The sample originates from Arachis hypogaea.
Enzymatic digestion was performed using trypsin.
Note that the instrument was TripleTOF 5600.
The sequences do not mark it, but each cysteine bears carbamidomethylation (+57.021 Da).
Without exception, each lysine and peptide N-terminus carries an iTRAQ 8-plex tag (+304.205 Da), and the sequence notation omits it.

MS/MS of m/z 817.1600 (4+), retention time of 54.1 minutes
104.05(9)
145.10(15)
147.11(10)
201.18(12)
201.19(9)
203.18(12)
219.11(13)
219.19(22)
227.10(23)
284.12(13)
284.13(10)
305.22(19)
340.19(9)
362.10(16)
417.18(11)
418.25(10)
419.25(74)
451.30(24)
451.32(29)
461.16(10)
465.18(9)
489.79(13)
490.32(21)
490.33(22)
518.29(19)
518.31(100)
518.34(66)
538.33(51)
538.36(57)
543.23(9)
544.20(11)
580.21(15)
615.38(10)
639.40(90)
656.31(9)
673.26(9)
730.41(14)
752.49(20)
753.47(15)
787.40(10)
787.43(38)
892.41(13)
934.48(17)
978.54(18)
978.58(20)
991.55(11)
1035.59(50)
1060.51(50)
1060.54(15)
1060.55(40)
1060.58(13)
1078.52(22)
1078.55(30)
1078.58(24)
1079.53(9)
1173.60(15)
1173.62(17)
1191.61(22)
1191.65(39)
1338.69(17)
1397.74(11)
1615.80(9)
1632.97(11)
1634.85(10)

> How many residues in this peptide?
25 amino acid residues.

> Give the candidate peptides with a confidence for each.
* NVPN[Deamidated]GFGSIFAMDDVMTEGPELTSK [secure]

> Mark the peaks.
451.32 y1 +K
538.36 y2 +S
639.40 y3 +T
752.49 y4 +L
978.58 y6 +PE
489.79 y6²⁺
1035.59 y7 +G
419.25 b1 +N
518.31 b2 +V
615.38 b3 +P
730.41 b4 +N[Deamidated]
787.43 b5 +G
934.48 b6 +F
1078.55 b8 +GS
1191.65 b9 +I
1338.69 b10 +F
1060.54 b8-H2O
1173.62 b9-H2O
490.33 a2
219.11 internal FA
227.10 internal PE
284.12 internal EGP
340.19 internal PEL
362.10 internal MDD
104.05 imm(M)
305.22 intact tag

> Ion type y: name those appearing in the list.
y1, y2, y3, y4, y6 and y7.

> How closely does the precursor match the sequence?
The error is -1.1 ppm relative to the theoretical m/z of 817.1609.

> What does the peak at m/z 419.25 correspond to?
m/z 419.25 is identified as b1, representing the first residue (N), charge 1+.